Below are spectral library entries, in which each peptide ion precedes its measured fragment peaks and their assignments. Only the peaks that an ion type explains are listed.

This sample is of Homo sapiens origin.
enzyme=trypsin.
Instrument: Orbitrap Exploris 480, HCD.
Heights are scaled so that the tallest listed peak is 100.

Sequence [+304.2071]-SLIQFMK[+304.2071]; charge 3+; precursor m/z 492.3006
120.081 <95> (F immonium)
305.214 <26> (intact tag)
364.253 <8> (a1)
392.247 <60> (b1)
451.320 <65> (y1)
477.335 <17> (a2)
487.321 <12> (b2-H2O)
505.331 <100> (b2)
582.360 <23> (y2)
590.421 <9> (a3)
618.415 <43> (b3)
729.432 <16> (y3)
746.472 <13> (b4)
Confidence: 0.99

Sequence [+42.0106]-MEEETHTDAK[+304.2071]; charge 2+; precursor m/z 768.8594
110.071 <100> (H immonium)
146.064 <14> (a1)
174.059 <34> (b1)
187.072 <5> (DA internal)
211.119 <14> (TH-CO internal)
213.087 <9> (ET-H2O internal)
221.103 <4> (TH-H2O internal)
231.098 <8> (ET internal)
239.114 <29> (TH internal)
241.082 <22> (EE-H2O internal)
259.093 <45> (EE internal)
303.101 <32> (b2)
305.214 <10> (intact tag)
342.130 <7> (EET-H2O internal)
354.141 <6> (HTD internal)
360.141 <4> (EET internal)
370.124 <10> (EEE-H2O internal)
388.135 <7> (EEE internal)
425.178 <7> (HTDA internal)
429.244 <12> (y5-H2O 2+)
432.143 <19> (b3)
438.249 <9> (y5 2+)
451.320 <19> (y1)
522.357 <34> (y2)
561.186 <9> (b4)
637.384 <31> (y3)
720.422 <4> (y4-H2O)
738.432 <36> (y4)
771.299 <5> (a6)
781.281 <5> (b6-H2O)
799.294 <8> (b6)
875.490 <9> (y5)
976.536 <4> (y6)
997.358 <6> (b8-H2O)
1015.371 <7> (b8)
Confidence: 0.99

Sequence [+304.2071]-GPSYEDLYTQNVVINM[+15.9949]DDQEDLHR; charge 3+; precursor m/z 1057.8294
110.072 <7> (H immonium)
136.076 <84> (Y immonium)
175.119 <31> (y1)
230.114 <14> (TQ internal)
243.109 <11> (QN internal)
265.119 <10> (YT internal)
305.215 <13> (intact tag)
344.158 <10> (TQN internal)
362.237 <16> (b1)
425.262 <32> (y3)
528.312 <8> (b3-H2O)
540.290 <10> (y4)
546.322 <24> (b3)
669.332 <6> (y5)
709.386 <29> (b4)
797.391 <18> (y6)
838.428 <11> (b5)
912.416 <12> (y7)
953.454 <100> (b6)
1027.445 <12> (y8)
1048.526 <6> (b7-H2O)
1066.536 <45> (b7)
1110.486 <8> (y9-CH4SO)
1224.524 <23> (y10-CH4SO)
1229.605 <21> (b8)
1337.615 <16> (y11-CH4SO)
1436.685 <12> (y12-CH4SO)
1437.685 <16> (y12-CH4SO 13C)
Confidence: 0.99